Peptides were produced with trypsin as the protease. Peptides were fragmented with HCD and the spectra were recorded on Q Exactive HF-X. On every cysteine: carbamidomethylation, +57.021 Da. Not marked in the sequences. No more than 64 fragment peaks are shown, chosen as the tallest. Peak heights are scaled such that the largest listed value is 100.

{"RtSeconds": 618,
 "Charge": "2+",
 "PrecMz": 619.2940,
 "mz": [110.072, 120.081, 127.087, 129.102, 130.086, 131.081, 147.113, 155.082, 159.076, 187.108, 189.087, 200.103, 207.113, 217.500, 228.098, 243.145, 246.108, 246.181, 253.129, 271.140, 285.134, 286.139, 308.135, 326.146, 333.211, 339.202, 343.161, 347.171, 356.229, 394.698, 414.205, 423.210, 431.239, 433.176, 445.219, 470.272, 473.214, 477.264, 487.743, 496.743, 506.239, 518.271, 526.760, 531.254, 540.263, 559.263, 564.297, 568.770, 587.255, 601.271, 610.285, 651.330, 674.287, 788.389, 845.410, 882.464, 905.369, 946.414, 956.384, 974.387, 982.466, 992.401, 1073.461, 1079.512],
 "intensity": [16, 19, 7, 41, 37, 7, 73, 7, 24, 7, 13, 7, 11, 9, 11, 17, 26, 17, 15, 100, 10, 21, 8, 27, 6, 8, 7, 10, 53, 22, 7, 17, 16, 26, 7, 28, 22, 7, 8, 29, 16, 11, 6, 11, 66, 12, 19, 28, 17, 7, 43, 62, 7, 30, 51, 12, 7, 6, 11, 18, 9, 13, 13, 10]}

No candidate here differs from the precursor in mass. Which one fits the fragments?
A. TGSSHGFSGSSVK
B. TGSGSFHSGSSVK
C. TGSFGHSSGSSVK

C
Looking at matched b and y ions, we get 14 for A, 14 for B and 20 for C.

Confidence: confident
Ion assignments: 147.113 y1; 246.181 y2; 333.211 y3; 477.264 y5; 564.297 y6; 651.330 y7; 788.389 y8; 394.698 y8^2+; 845.410 y9; 423.210 y9^2+; 496.743 y10^2+; 1079.512 y11; 540.263 y11^2+; 568.770 y12^2+; 159.076 b2; 246.108 b3; 587.255 b6; 674.287 b7; 905.369 b10; 992.401 b11; 129.102 y1-18; 130.086 y1-17; 414.205 y9-18^2+; 531.254 y11-18^2+; 228.098 b3-18; 974.387 b11-18; 1073.461 b12-18; 131.081 a2; 559.263 a6; 610.285 parent-18^2+; 187.108 SV internal; 110.072 imm. H; 120.081 imm. F